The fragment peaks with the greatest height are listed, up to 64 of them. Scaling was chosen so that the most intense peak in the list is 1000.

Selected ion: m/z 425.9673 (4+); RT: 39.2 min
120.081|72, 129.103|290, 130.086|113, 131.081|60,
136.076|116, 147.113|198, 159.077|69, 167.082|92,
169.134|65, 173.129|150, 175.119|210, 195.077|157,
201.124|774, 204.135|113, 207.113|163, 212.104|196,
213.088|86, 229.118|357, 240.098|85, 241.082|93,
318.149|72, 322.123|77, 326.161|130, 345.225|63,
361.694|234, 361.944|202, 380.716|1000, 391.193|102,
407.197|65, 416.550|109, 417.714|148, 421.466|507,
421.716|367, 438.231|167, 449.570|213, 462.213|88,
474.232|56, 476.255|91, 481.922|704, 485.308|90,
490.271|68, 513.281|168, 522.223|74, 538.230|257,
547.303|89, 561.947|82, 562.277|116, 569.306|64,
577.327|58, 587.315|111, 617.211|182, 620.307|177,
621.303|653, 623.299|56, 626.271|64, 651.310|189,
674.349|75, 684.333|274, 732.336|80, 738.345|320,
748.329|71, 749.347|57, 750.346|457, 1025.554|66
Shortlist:
  QEPVRTDDGRAMAVR (high)
Modified residues: none; Formula: C68H117N25O24S; Calculated mass: 1699.8424 Da; Intensity explained: 38%; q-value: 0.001; Taxon: Mus musculus; Observed mass: 1699.840 Da; Order not shown by the fragments: Q1-E2, R5-D7, G9-R10, A11-M12, A13-V14
Matched peaks:
- 175.119: y1
- 240.098: b2-H2O
- 241.082: b2-NH3
- 345.225: y3
- 361.694: y13^4+
- 361.944: y13^4+ iso1
- 380.716: y7^2+
- 416.550: y11^3+
- 421.466: precursor-H2O^4+
- 421.716: precursor-NH3^4+
- 438.231: y8^2+
- 449.570: y12^3+
- 462.213: b8-H2O^2+
- 481.922: y13^3+
- 547.303: y5
- 569.306: int. PVRTD
- 684.333: int. PVRTDD

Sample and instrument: The material is from Mus musculus. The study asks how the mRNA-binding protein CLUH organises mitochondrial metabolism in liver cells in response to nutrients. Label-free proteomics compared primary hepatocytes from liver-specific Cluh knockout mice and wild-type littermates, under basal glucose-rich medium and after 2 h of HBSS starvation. The sample: material: primary hepatocytes; genotype: liver-specific Cluh knockout. The proteins underwent trypsin digestion. MS instrument: Q Exactive | fragmentation: HCD.